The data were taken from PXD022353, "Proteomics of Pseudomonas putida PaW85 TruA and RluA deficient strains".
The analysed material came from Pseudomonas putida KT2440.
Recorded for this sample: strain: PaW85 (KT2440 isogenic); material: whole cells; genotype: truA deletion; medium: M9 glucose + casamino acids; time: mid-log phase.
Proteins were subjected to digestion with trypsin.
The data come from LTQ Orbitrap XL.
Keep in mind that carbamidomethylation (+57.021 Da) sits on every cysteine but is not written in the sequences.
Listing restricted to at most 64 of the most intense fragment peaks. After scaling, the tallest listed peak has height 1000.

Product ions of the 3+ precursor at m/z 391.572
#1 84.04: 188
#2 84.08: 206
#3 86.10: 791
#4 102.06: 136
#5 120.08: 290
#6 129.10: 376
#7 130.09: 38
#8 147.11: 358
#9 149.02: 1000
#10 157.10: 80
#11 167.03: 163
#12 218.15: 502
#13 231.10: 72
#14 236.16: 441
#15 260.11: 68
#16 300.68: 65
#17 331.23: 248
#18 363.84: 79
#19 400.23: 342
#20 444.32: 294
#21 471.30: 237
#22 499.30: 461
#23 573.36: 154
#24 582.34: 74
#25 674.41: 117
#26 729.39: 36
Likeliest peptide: VRGSVTELLAK
Estimated probability: 0.99
Other candidates: -
Modified residues: none; Chemical formula: C51H93N15O16; Theoretical neutral mass: 1171.6925 Da; Intensity explained: 73%; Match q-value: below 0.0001; Taxon: Pseudomonas putida; Residues whose order the peaks leave open: V1-S4
Peak annotations:
86.10,Imm-L/I
218.15,y2
499.30,b5
129.10,y1-H2O
147.11,y1
400.23,b4
444.32,y4
120.08,b2-NH3²⁺
331.23,y3
471.30,a5
84.08,Imm-K-NH3
84.04,Imm-E-H2O
573.36,y5
102.06,Imm-E
674.41,y6
582.34,b6-H2O
231.10,internal-TE
300.68,b6²⁺
130.09,y1-NH3
729.39,b7